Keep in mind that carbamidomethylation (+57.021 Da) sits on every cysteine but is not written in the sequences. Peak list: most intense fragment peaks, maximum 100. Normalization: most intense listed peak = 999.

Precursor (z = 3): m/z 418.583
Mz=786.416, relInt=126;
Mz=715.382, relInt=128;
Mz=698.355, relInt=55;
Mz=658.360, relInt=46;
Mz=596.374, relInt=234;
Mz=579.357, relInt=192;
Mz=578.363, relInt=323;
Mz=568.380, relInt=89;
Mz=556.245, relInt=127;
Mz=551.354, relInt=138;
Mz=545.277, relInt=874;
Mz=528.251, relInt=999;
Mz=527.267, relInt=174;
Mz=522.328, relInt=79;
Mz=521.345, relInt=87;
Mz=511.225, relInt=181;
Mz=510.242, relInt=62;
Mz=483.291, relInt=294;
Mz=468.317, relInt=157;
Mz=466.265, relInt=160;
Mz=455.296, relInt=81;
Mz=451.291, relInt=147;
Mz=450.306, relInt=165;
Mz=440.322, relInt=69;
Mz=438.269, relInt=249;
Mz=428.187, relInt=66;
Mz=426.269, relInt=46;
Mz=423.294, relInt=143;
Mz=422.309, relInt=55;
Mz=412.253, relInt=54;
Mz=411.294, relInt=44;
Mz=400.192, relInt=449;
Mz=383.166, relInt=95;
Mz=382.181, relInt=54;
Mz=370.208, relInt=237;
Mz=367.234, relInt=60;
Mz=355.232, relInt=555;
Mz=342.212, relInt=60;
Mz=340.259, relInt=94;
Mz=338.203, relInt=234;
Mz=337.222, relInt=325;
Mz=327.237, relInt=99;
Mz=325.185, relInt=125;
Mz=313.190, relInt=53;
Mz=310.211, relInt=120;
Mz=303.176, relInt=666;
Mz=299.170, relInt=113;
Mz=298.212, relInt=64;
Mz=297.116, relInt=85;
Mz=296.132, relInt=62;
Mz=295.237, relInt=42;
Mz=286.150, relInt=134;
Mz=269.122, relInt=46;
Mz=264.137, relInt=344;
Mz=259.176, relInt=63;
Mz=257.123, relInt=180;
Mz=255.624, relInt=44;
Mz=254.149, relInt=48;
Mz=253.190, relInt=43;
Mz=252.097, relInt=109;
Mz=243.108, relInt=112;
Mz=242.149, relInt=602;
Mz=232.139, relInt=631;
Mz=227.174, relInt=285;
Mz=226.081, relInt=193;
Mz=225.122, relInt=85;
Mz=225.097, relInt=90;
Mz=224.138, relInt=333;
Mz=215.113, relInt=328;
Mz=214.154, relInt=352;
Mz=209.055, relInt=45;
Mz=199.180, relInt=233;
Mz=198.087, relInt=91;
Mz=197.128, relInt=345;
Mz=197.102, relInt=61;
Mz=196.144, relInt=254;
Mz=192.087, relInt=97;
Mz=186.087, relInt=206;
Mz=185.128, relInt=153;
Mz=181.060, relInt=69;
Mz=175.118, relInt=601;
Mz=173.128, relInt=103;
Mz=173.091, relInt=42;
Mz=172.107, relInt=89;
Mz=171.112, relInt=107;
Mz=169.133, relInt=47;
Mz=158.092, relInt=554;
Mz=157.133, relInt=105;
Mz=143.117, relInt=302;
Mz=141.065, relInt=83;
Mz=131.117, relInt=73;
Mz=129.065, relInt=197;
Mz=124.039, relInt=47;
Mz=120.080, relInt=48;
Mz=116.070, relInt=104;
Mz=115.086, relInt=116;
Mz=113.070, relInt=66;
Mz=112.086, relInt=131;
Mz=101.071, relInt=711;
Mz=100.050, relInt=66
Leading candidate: QLLLAGLQNAGR
How sure: confident
Alternative assignments: -
Formula: C54H96N18O16
Calculated monoisotopic mass: 1252.7252 Da
Explained intensity: 69%
Measured neutral mass: 1252.727 Da
Order not shown by the fragments: Q1-L2, Q8-N9
Peak labels: 175.118 is y1 | 232.139 is y2 | 303.176 is y3 | 545.277 is y5 | 658.360 is y6 | 715.382 is y7 | 786.416 is y8 | 242.149 is b2 | 355.232 is b3 | 468.317 is b4 | 596.374 is b6 | 158.092 is y1-17 | 215.113 is y2-17 | 286.150 is y3-17 | 400.192 is y4-17 | 528.251 is y5-17 | 698.355 is y7-17 | 224.138 is b2-18 | 225.122 is b2-17 | 337.222 is b3-18 | 338.203 is b3-17 | 450.306 is b4-18 | 451.291 is b4-17 | 521.345 is b5-18 | 522.328 is b5-17 | 578.363 is b6-18 | 101.071 is a1 | 214.154 is a2 | 327.237 is a3 | 440.322 is a4 | 568.380 is a6 | 129.065 is AG internal | 143.117 is GL-28 internal | 157.133 is LA-28 internal | 171.112 is GL internal | 185.128 is LA internal | 186.087 is NA internal | 199.180 is LL-28 internal | 227.174 is LL internal | 243.108 is QN internal | 298.212 is LLA internal | 299.170 is GLQ internal | 340.259 is LLL internal | 370.208 is AGLQ internal | 411.294 is LLLA internal | 112.086 is immonium R-17

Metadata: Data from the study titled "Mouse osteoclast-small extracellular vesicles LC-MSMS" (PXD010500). Source organism: Mus musculus. Serial centrifugation of culture supernatant, 100,000 g pellet; NP-40 lysis, DTT/iodoacetamide, two-step trypsin digestion; C18 nanoLC 220 min gradient, Q Exactive data-dependent top15 HCD. Conditions of this sample: strain: RAW264.7; material: small extracellular vesicles from maturing osteoclasts; treatment: RANKL 100 ng/mL and M-CSF 10 ng/mL; medium: alpha-MEM with 10% FBS; extract: 100,000 g pellet, tryptic digest. Peptides were generated by digestion with trypsin. Measured on Q Exactive.